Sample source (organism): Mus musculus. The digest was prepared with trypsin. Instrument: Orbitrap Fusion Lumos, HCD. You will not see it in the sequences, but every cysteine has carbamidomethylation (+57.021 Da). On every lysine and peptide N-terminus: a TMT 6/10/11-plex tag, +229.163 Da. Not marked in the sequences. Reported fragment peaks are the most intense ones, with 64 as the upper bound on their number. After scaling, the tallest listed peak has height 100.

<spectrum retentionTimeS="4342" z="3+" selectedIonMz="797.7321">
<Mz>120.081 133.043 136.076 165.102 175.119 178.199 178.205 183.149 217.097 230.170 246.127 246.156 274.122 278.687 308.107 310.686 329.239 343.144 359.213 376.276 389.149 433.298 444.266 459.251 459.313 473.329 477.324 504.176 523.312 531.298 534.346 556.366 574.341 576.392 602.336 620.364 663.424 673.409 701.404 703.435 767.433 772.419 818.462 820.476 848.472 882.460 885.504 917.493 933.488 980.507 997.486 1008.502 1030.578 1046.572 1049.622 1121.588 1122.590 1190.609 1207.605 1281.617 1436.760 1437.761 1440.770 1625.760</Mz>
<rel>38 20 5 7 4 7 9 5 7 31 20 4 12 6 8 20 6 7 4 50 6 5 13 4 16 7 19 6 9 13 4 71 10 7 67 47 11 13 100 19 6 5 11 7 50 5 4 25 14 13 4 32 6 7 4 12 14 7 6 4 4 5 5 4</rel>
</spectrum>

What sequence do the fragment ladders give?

From precursor m/z 797.7321 and charge 3+, the neutral mass comes to 2390.174 Da.

The y ladder begins at 19.018 (water plus a proton) and is read from the C-terminus:
y1 376.276: +357.258 = K(+229.16)
y2 523.312: +147.036 = M(+15.99)
y3 620.364: +97.052 = P
y4 767.433: +147.069 = F
y5 882.460: +115.027 = D
y6 997.486: +115.026 = D
Spacing between the final y ion and MH+: 1393.70 = a stretch of undetermined residues

b ladder, read from the N-terminal end, beginning with a proton (1.007):
b1 329.239: +328.232 = V with the terminal +229.16
b2 444.266: +115.027 = D
b3 531.298: +87.032 = S
b4 602.336: +71.038 = A
b5 701.404: +99.068 = V
b6 848.472: +147.068 = F
b7 1008.502: +160.030 = C(+57.02)
b8 1121.588: +113.086 = L/I
b9 1281.617: +160.029 = C(+57.02)

Across the two ladders, b 1281.617 to the complement of y 997.486: 113.09 = L/I

The matching peptide is VDSAVFCLCLDDFPM[Oxidation]K; 2390.173 Da is its calculated mass. The steps do not tell L from I, so the letters chosen there are not shown by the ladders.

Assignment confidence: 99%
Fragment assignments: imm. F (120.081) | imm. C(cam) (133.043) | tag ion (230.170) | CL-CO internal (246.127) | CL internal (274.122) | y3-CH4SO^2 (278.687) | FC internal (308.107) | y3^2 (310.686) | b1 (329.239) | y1 (376.276) | CLD internal (389.149) | b2 (444.266) | y2-CH4SO (459.313) | CLDD internal (504.176) | y2 (523.312) | b3 (531.298) | y3-CH4SO (556.366) | a4 (574.341) | b4 (602.336) | y3 (620.364) | a5 (673.409) | b5 (701.404) | y4-CH4SO (703.435) | y4 (767.433) | y5-CH4SO (818.462) | a6 (820.476) | b6 (848.472) | y5 (882.460) | y6-CH4SO (933.488) | a7 (980.507) | y6 (997.486) | b7 (1008.502) | y7-CH4SO (1046.572) | b8 (1121.588) | b8 13C (1122.590) | b9 (1281.617)